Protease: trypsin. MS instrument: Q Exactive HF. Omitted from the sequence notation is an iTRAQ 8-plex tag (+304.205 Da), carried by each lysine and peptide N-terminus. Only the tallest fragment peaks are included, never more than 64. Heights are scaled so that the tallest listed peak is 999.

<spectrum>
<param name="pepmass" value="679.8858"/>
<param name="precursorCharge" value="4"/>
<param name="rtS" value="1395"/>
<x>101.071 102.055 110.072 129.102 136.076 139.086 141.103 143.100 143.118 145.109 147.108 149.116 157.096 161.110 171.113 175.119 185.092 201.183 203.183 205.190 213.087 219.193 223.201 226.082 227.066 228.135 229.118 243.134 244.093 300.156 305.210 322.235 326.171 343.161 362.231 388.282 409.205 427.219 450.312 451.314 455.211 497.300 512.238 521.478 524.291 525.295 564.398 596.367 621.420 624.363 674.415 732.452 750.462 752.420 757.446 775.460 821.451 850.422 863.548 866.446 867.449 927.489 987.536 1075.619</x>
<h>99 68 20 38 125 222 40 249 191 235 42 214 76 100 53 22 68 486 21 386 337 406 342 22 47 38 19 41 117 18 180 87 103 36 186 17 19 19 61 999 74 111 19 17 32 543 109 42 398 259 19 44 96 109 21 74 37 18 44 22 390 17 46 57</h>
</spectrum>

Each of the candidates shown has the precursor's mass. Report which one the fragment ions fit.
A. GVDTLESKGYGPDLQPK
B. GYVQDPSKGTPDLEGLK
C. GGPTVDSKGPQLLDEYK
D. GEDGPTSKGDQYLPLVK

Pick B, GYVQDPSKGTPDLEGLK.

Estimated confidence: very high
Interpreted peaks: 101.071 Imm-Q, 102.055 Imm-E, 136.076 Imm-Y, 143.118 int GL-CO, 157.096 int PS-CO, 171.113 int GL, 185.092 int PS, 213.087 int DP, 228.135 int VQ, 229.118 int DL, 243.134 int LE, 244.093 int QD, 300.156 int LEG, 305.210 whole tag, 326.171 int PDL, 343.161 int VQD, 362.231 b1, 427.219 int TPDL, 451.314 y1, 455.211 int PDLE, 497.300 a2, 525.295 b2, 564.398 y2, 596.367 a3, 621.420 y3, 624.363 b3, 732.452 y4-H2O, 750.462 y4, 752.420 b4, 775.460 int PSKGT, 821.451 b10++, 850.422 b5-NH3, 863.548 y5, 867.449 b5, 927.489 b12++, 1075.619 y7